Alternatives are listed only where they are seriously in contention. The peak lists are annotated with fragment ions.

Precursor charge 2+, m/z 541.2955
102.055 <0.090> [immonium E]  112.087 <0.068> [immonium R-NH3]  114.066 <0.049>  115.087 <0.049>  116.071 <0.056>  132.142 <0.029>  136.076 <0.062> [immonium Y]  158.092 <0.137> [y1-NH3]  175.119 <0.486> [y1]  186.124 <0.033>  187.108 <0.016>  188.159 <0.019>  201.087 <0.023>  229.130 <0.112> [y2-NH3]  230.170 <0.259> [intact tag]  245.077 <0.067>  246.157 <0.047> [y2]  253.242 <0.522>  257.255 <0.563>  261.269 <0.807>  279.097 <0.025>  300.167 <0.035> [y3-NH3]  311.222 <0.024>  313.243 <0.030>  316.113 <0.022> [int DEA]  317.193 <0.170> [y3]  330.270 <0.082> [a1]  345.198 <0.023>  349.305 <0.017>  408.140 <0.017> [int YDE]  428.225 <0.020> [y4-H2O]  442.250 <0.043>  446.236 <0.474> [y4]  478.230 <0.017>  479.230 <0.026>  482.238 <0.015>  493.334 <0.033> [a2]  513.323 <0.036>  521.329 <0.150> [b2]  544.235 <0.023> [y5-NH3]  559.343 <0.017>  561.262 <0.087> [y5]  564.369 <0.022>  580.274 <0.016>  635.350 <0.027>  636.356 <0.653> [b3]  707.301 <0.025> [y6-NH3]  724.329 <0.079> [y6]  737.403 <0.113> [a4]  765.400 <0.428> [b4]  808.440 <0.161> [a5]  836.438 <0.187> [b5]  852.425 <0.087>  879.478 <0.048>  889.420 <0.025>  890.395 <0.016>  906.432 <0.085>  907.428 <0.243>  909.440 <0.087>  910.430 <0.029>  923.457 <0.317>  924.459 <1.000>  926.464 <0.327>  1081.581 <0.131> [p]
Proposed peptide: K[TMT6plex]YDEAAR [0.75] / [TMT6plex]-KYDEAAR [0.15]
From protein: Tropomyosin (MGAL_10B038529, A0A8B6F9D9)
Location: 161-167

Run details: Sample from Mytilus galloprovincialis. Conditions of this sample: run type: fraction series; material: gills; mixed conditions: control, solvent control (acetone) and TDCPP 10 µg/L at 7 and 28 days; extract: high pH reversed-phase peptide fraction; fraction: fraction 1. The peptides come from proteins digested with trypsin. The mass spectrometer was LTQ Orbitrap Elite.